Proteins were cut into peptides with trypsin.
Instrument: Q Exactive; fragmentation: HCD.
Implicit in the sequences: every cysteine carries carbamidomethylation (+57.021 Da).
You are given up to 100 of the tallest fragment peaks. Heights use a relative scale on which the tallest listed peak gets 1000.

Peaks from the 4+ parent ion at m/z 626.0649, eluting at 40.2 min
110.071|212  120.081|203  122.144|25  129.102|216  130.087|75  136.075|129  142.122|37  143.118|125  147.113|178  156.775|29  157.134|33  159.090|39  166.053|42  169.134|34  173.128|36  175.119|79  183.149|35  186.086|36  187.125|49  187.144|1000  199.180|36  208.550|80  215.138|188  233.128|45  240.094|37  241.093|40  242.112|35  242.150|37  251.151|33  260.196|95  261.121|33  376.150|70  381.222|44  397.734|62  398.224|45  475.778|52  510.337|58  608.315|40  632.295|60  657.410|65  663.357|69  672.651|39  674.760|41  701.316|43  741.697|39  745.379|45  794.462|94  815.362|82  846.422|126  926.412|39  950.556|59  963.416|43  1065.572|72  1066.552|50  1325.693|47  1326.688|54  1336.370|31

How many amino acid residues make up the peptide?
Number of residues: 21.

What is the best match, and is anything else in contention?
TLASLHYENM(ox)PYDGVHFHILK, 99%

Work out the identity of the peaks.
y3^2 at 187.144 | y1-H2O at 129.102 | H immonium at 110.071 | F immonium at 120.081 | b2 at 215.138 | y1 at 147.113 | Y immonium at 136.075 | y2 at 260.196 | y6 at 794.462 | y1-NH3 at 130.087 | y9 at 1065.572 | internal PYD at 376.150 | y11^2 at 663.357 | y5 at 657.410 | y6^2 at 397.734 | y8 at 950.556 | y4 at 510.337 | y11+i at 1326.688 | y8^2 at 475.778 | y11 at 1325.693 | internal PY-CO at 233.128 | y16^3 at 672.651 | internal PY at 261.121 | internal LH at 251.151

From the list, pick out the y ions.
y1, y2, y3, y4, y5, y6, y8, y9, y11 and y16.